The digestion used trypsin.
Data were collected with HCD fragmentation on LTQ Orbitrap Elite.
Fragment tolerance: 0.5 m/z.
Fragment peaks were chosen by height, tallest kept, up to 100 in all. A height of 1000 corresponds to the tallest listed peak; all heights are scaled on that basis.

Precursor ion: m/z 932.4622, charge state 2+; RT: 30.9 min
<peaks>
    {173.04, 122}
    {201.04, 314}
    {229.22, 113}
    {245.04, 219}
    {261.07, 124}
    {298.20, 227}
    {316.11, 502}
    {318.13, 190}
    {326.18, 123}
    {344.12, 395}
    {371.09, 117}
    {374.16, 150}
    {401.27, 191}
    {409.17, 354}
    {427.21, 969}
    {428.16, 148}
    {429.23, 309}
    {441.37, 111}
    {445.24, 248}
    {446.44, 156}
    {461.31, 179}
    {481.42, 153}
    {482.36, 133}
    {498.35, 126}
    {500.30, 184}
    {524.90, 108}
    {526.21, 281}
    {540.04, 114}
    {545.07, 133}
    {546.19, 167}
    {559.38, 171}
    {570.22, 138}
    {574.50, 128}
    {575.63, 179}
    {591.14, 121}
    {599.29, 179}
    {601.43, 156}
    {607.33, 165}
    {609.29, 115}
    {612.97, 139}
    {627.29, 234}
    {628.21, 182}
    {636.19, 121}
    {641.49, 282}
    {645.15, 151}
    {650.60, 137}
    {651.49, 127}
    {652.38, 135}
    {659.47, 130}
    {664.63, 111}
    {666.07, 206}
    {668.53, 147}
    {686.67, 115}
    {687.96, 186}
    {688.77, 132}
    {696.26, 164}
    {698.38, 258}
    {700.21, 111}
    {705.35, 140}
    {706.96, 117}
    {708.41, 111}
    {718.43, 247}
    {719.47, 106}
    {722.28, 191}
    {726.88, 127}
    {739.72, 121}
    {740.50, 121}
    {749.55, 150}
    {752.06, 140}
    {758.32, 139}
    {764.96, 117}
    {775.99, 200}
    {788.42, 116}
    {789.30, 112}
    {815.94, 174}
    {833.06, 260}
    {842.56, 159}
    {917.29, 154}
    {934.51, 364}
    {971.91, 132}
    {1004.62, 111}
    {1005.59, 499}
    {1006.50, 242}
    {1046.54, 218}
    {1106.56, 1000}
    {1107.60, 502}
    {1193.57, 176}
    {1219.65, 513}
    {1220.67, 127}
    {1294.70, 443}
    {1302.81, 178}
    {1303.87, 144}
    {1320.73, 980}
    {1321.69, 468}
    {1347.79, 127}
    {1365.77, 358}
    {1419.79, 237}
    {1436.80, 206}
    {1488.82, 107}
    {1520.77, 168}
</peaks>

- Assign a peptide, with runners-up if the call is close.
    EDVTVTLTATDEQSGVAK | secure

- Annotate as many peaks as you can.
  245.04	b2
316.11	a3
326.18	b3-H2O
344.12	b3
374.16	y4
427.21	b4-H2O
428.16	b4-H2O isotope
445.24	b4
461.31	y5
526.21	b5-H2O
627.29	b6-H2O
718.43	y7
719.47	y7 isotope
740.50	b7-H2O
758.32	b7
934.51	y9
1005.59	y10
1006.50	y10 isotope
1106.56	y11
1107.60	y11 isotope
1219.65	y12
1220.67	y12 isotope
1320.73	y13
1321.69	y13 isotope
1419.79	y14
1520.77	y15